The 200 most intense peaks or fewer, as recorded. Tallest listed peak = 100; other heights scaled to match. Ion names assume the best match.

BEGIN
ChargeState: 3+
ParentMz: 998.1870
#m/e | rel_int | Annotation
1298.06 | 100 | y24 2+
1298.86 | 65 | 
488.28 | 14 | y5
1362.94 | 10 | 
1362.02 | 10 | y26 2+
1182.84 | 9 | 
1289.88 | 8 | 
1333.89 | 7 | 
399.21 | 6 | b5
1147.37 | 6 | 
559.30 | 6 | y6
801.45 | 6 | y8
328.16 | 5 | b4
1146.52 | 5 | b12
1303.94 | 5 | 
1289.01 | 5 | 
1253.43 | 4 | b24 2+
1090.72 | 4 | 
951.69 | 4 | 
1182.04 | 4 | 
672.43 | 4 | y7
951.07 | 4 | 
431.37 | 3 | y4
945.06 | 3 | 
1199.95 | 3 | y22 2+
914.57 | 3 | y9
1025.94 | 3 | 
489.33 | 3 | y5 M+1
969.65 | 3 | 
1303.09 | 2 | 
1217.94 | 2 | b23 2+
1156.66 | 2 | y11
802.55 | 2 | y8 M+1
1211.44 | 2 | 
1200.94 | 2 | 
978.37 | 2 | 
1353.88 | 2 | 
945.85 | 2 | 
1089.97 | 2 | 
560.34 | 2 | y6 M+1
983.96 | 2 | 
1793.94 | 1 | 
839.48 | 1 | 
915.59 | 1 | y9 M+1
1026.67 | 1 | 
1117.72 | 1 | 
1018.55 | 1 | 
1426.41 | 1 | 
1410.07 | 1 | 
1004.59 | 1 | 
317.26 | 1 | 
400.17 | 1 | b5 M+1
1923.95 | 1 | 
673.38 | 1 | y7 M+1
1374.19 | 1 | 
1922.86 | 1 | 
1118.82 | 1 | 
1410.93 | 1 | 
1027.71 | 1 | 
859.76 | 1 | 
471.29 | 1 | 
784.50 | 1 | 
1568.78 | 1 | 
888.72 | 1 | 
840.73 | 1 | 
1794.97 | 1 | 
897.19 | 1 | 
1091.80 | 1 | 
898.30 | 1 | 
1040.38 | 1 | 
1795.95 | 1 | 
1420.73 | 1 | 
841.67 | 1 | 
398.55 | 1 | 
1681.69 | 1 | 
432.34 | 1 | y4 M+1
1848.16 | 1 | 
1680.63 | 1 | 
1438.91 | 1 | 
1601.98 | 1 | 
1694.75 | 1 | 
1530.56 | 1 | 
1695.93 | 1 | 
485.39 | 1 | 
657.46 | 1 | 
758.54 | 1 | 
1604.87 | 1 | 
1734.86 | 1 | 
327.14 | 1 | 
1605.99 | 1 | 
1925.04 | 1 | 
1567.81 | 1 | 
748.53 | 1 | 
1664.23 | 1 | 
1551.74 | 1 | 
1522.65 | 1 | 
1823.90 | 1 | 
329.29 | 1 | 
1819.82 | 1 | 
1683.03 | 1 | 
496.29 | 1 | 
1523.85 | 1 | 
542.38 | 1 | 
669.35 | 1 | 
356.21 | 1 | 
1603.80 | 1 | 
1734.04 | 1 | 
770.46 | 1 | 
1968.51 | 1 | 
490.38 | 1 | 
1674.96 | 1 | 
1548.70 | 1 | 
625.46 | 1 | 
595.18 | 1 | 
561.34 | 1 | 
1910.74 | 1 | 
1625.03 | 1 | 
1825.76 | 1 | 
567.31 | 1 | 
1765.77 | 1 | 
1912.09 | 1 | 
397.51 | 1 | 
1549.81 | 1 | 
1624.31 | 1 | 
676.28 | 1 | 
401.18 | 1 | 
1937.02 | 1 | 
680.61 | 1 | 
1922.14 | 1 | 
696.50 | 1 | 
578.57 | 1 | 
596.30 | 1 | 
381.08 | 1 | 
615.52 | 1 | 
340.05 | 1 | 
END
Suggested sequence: [Carbamyl]-VGAGAPVYM[Oxidation]AAVLEYLTAEILELAGNAAR
Assignment confidence: high
Formula: C133H214N34O42S; Calculated mass: 2991.5376 Da; Precursor error: +0.5 ppm; Share of listed intensity explained: 47%; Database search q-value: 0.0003; Measured neutral mass: 2991.539 Da

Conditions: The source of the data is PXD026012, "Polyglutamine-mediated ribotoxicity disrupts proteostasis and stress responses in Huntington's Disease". Organisms in this study: Homo sapiens and Mus musculus. Polysome or detergent-resistant aggregate proteins precipitated with methanol-chloroform, reduced, alkylated and trypsin digested in urea. Peptides were separated by nanoLC on a C18 EASY-Spray column and analysed by data-dependent MS/MS on a Q Exactive Plus or Orbitrap Elite. Experimental condition: method: CID, ion trap MS/MS peak list (MaxQuant). Digestion of the proteins employed trypsin. MS2 resolution: low (0.5 m/z tolerance).